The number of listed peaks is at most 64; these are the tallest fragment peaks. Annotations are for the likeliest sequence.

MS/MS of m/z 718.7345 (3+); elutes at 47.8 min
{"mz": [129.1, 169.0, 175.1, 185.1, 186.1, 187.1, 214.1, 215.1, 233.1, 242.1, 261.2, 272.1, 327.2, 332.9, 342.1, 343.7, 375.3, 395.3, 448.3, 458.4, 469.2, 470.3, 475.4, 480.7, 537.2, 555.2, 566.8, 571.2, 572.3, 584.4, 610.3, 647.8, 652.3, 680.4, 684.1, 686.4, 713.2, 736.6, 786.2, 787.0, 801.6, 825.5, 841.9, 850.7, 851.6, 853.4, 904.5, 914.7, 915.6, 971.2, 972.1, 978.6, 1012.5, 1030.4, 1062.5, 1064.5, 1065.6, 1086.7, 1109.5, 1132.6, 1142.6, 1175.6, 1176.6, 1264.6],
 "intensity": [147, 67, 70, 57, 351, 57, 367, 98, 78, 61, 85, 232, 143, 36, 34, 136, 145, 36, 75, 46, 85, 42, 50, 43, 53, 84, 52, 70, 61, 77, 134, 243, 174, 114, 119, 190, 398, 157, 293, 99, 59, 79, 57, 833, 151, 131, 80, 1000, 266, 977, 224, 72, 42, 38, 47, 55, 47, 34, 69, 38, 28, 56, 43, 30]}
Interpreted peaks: 175.1 = y1; 375.3 = y3; 686.4 = y6; 343.7 = y6^2; 736.6 = y14^2; 786.2 = y15^2; 850.7 = y16^2; 914.7 = y17^2; 610.3 = y17^3; 971.2 = y18^2; 647.8 = y18^3; 214.1 = b2; 327.2 = b3; 584.4 = b5; 342.1 = b6^2; 684.1 = y13-18^2; 186.1 = a2
Sequence: NVIKEVSGSRGDLIPVDSLR (0.90)
Modifications: none; Calculated mass: 2153.1804 Da; Mass error: +0.6 ppm; Share of listed intensity explained: 57%; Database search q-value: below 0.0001; Source protein: Gasdermin-D (Gsdmd, Q9D8T2); Protein positions: 11-30; Taxon: Mus musculus; Order not shown by the fragments: N1-V2, S7-I14, P15-D17, S18-L19

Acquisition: The material is from Mus musculus. Sample details: strain: C57BL/6; material: jejunum enterocytes. Proteolysis was carried out with trypsin. Fragmentation was done with HCD. Fragments were measured at unit resolution, so match them within 0.5 m/z.